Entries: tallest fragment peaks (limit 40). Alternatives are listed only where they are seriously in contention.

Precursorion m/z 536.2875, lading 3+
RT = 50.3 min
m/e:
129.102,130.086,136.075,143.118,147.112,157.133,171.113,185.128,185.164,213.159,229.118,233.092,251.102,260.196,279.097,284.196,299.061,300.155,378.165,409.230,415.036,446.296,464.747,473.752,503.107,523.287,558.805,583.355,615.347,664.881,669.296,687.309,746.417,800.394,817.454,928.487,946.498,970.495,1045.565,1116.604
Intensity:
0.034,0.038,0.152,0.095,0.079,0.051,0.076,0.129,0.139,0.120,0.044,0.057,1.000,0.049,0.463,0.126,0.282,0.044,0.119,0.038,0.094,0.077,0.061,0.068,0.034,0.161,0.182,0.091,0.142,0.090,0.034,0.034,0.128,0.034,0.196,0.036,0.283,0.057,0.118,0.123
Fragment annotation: 129.10 is y1-H2O, 130.09 is y1-NH3, 136.08 is imm Y, 143.12 is AV-CO internal, 147.11 is y1, 157.13 is LA-CO internal, 171.11 is AV internal, 185.13 is LA internal, 185.16 is VL-CO internal, 213.16 is VL internal, 229.12 is VE internal, 251.10 is a2, 260.20 is y2, 279.10 is b2, 284.20 is VLA internal, 300.16 is AVE internal, 378.17 is b3, 409.23 is y7^2+, 446.30 is y4, 464.75 is y8-H2O^2+, 473.75 is y8^2+, 523.29 is y9^2+, 558.81 is y10^2+, 583.36 is y5, 615.35 is y11^2+, 664.88 is y12^2+, 746.42 is y6, 817.45 is y7, 928.49 is y8-H2O, 946.50 is y8, 1045.57 is y9, 1116.60 is y10
Call: DYVLAVEAYHSVIK
Conf.: secure
Modifications: none; Molecular formula: C75H115N17O22; Explained intensity: 88%; Protein match: Trafficking protein particle complex subunit 12 (TRAPPC12, Q8WVT3); Protein positions: 560-573; Precursor neutral mass: 1605.841 Da

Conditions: The sample was prepared from Homo sapiens. Proteins were cut into peptides with trypsin. These are HCD spectra.